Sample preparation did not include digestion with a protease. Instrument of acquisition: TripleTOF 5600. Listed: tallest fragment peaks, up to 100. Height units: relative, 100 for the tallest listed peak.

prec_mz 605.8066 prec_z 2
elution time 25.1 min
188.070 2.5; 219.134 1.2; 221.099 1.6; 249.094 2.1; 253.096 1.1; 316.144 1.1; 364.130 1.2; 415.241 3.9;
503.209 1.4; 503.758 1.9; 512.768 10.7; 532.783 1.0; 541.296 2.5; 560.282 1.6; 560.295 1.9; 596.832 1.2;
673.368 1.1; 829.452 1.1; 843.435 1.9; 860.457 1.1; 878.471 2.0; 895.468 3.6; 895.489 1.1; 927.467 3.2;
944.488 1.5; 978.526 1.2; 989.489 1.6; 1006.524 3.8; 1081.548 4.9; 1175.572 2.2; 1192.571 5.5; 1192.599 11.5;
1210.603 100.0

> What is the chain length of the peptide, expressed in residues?
It contains 9 residues.

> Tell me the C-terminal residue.
Residue: tryptophan (W).

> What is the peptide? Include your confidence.
EHDRIARQW
Conf.: very high
Runners-up: none found

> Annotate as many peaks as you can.
1210.603  precursor+
1081.548  y8+
415.241  y6++
1006.524  b8+
927.467  y7-NH3+
541.296  y8++
249.094  b2-H2O+
878.471  b7+
560.295  y4+
503.758  b8++
989.489  b8-NH3+
944.488  y7+
364.130  b3-H2O+
673.368  y5+
860.457  b7-H2O+
532.783  y8-NH3++

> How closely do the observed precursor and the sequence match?
The error is -1.4 ppm relative to the theoretical m/z of 605.8074.

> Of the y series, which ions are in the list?
y4, y5, y6, y7 and y8.

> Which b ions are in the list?
b7 and b8.